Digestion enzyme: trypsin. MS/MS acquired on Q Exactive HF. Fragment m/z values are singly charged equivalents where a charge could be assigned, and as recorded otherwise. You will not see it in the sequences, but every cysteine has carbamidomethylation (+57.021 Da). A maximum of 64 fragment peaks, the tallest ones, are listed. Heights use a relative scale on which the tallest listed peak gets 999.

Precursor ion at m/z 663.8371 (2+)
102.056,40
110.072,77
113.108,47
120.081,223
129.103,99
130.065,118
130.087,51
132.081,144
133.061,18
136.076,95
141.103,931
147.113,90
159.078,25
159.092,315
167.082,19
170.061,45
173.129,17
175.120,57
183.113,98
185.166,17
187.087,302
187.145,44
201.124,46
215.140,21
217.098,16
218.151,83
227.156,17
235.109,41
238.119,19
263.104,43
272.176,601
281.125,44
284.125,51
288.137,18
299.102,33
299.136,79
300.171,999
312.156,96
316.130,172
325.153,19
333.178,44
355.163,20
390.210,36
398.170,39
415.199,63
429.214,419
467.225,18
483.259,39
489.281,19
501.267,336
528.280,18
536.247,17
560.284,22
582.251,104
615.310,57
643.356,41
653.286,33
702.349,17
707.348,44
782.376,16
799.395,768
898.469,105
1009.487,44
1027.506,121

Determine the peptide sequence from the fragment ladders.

Precursor (2+) at m/z 663.8371: neutral mass 1325.660 Da.

For the y series, read from the C-terminus and start from water plus a proton (19.018):
y1 147.113: +128.095 = K
y2 218.151: +71.038 = A
y3 333.178: +115.027 = D
y5 501.267: +168.089 = tentatively A + P, order unknown
y6 615.310: +114.043 = N
y7 702.349: +87.039 = S
y8 799.395: +97.046 = P
y9 898.469: +99.074 = V
y10 1027.506: +129.037 = E
Subtract the last y ion from the whole peptide (MH+): 299.16 = tentatively L/I + W, order unknown

b ladder (N-terminus first), start = proton (1.007):
b2 300.171: +299.164 = tentatively L/I + W, order unknown
b3 429.214: +129.043 = E
b4 528.280: +99.066 = V

These singly charged ions give only part of the sequence: {299.164}EVPSN{168.089}DAK.

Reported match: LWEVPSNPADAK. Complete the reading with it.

299.164 Da is LW, whose residues add up to 299.163.
168.089 Da is PA, whose residues add up to 168.090.
The peptide's calculated mass is 1325.662 Da.

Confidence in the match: very strong, 99%
Annotated peaks: 147.113 (y1), 218.151 (y2), 333.178 (y3), 501.267 (y5), 615.310 (y6), 702.349 (y7), 799.395 (y8), 898.469 (y9), 1027.506 (y10), 300.171 (b2), 429.214 (b3), 528.280 (b4), 129.103 (y1-H2O), 130.087 (y1-NH3), 201.124 (y2-NH3), 483.259 (y5-H2O), 782.376 (y8-NH3), 272.176 (a2), 281.125 (int PSN-H2O), 284.125 (int PAD), 288.137 (int WE-CO), 299.136 (int PSN), 316.130 (int WE), 355.163 (int PADA), 398.170 (int NPAD), 415.199 (int WEV), 467.225 (int PSNPA), 582.251 (int PSNPAD), 102.056 (Imm-E), 159.092 (Imm-W)